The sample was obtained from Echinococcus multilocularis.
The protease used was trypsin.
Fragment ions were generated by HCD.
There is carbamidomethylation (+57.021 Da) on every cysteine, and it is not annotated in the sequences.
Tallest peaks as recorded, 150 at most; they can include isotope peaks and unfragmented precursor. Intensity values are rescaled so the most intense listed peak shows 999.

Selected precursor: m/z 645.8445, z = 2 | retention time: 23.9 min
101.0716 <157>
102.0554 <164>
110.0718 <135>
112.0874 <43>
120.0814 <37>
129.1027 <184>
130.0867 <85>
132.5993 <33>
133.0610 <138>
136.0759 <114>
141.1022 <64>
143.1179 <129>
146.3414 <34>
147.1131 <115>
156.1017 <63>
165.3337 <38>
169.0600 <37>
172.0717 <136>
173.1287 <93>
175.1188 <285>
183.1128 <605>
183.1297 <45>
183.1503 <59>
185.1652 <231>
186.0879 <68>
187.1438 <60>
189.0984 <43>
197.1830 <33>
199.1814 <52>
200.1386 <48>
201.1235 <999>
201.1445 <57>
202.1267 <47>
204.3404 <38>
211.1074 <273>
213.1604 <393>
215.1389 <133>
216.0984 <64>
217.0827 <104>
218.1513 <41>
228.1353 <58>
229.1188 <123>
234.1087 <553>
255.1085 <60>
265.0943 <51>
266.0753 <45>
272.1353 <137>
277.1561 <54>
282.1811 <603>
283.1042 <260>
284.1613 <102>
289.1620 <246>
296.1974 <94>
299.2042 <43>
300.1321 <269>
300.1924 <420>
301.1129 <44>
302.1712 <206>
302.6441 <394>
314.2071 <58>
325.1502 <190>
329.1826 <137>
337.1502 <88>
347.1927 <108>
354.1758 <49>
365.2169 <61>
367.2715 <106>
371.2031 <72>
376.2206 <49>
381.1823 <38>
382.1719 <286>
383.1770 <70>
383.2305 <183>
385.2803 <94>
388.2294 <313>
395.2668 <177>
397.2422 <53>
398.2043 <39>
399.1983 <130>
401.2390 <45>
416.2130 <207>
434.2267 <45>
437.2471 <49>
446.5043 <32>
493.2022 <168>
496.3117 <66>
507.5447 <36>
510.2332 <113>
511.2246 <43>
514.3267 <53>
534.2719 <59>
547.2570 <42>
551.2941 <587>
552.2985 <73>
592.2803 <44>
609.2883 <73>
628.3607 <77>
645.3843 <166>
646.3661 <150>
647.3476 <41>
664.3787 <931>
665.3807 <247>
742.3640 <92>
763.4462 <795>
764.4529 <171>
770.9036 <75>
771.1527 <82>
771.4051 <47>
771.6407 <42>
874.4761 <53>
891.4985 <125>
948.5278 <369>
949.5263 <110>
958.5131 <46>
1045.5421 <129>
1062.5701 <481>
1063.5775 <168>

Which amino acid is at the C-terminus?
Arginine [R].

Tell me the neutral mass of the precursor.
Subtract 1.00728 from the m/z and multiply the result by 2: 1289.674 Da.

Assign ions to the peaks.
175.1188: y1, 289.1620: y2, 388.2294: y3, 551.2941: y4, 664.3787: y5, 763.4462: y6, 891.4985: y7, 948.5278: y8, 1062.5701: y9, 229.1188: b2, 272.1353: y2-NH3, 371.2031: y3-NH3, 534.2719: y4-NH3, 874.4761: y7-NH3, 1045.5421: y9-NH3, 211.1074: b2-H2O, 325.1502: b3-H2O, 382.1719: b4-H2O, 510.2332: b5-H2O, 102.0554: a1, 201.1235: a2, 172.0717: int. NG, 185.1652: int. VL-CO, 186.0879: int. GQ, 200.1386: int. QV-CO, 213.1604: int. VL, 228.1353: int. QV, 277.1561: int. LY, 300.1321: int. NGQ, 376.2206: int. VLY, 399.1983: int. VNGQ, 101.0716: Imm-Q, 112.0874: Imm-R-NH3, 136.0759: Imm-Y, 202.1267: a2 isotope, 383.1770: b4-H2O isotope, 552.2985: y4 isotope, 665.3807: y5 isotope, 764.4529: y6 isotope, 949.5263: y8 isotope, 1063.5775: y9 isotope

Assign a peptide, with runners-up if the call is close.
EVNGQVLYVNR
Chance of being right: 99%